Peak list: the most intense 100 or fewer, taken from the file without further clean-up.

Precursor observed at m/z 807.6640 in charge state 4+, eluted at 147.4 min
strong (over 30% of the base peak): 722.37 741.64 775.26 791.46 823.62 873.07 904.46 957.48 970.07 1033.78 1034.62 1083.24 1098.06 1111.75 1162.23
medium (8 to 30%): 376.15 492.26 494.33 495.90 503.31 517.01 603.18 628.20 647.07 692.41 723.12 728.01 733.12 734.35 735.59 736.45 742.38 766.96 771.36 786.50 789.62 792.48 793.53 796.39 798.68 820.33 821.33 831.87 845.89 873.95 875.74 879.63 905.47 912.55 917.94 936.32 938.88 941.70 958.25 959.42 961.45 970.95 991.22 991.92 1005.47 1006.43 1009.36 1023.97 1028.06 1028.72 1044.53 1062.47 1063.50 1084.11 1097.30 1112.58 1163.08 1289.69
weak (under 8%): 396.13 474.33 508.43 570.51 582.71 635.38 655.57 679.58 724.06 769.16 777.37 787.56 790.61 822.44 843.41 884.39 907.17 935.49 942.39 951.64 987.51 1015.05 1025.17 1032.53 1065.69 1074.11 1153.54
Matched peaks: 492.26 (y4), 692.41 (y6 +AE), 821.33 (y7 +E), 1289.69 (y11), 766.96 (y13(2+) +SR), 823.62 (y14(2+) +L), 873.07 (y15(2+) +V), 941.70 (y16(2+) +H), 628.20 (y16(3+)), 1083.24 (y19(2+) +PEG), 1111.75 (y20(2+) +G), 1162.23 (y21(2+) +T), 775.26 (y21(3+)), 734.35 (b4), 904.46 (b6 +GI), 1005.47 (b7 +T), 1062.47 (b8 +G), 987.51 (b7-H2O), 1044.53 (b8-H2O), 722.37 (b18(3+) or y19(3+)), 741.64 (y20(3+) or b12(2+)), 791.46 (b5 or b13(2+)), 822.44 (y7+i), 905.47 (b6+i), 1006.43 (b7+i)
Shortlist:
1. (tmt)-MLEMGITGPEGHVLSRPEELEAEAVFR as its M+1 isotope (90%)
Theoretical neutral mass: 3225.6365 Da; Share of listed intensity explained: 50%; Bond coverage: 12 of 26

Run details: Origin (species): Homo sapiens. Proteins were digested with trypsin. Tandem mass spectra were obtained on Orbitrap Fusion by means of CID fragmentation. The fragment scans are low resolution (about ±0.5 m/z).